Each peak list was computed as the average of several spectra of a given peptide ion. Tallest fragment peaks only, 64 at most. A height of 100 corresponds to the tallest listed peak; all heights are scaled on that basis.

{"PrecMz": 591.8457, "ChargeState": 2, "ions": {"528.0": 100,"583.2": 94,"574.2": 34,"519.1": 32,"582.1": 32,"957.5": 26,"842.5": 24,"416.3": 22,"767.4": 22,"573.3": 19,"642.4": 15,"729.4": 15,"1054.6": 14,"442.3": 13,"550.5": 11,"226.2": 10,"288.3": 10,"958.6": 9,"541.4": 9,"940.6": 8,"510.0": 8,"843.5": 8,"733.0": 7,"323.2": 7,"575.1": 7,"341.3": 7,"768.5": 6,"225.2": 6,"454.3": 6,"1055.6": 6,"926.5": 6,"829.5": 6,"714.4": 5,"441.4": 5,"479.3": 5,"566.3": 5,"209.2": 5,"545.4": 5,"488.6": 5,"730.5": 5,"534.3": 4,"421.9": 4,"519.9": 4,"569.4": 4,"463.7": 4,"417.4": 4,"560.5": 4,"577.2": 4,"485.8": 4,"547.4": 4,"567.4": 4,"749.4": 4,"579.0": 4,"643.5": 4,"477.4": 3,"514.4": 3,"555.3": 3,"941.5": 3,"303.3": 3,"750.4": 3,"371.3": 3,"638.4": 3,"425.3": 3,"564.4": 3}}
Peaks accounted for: 528.0 y(9)²⁺; 583.2 parent-H2O²⁺; 519.1 b(9)²⁺ or y(9)-H2O²⁺; 957.5 y(8); 842.5 y(7); 416.3 y(3); 767.4 b(7); 642.4 y(5); 729.4 y(6); 1054.6 y(9); 226.2 b(2); 958.6 y(8) iso1; 541.4 b(5); 940.6 y(8)-NH3; 843.5 y(7) iso1; 323.2 b(3)-H2O; 341.3 b(3); 768.5 b(7) iso1; 454.3 b(4); 1055.6 y(9) iso1; 479.3 y(8)²⁺; 209.2 b(2)-NH3; 545.4 y(4); 730.5 y(6) iso1; 421.9 y(7)²⁺; 417.4 y(3) iso1; 749.4 b(7)-H2O; 643.5 y(5) iso1; 941.5 y(8)-NH3 iso1; 303.3 y(2); 638.4 b(6)
Hits: {"KPDLSPELRK": "99%"}
Share of listed intensity explained: 67%
Cleavages seen: 8 of 9
From protein: Alpha-1-acid glycoprotein (Orm1, P02764)
Position in protein: 148-157
Order not shown by the fragments: R9-K10

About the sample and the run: The biological material was derived from Rattus norvegicus. These are CID spectra. Low-resolution MS/MS; allow 0.5 m/z on fragment masses.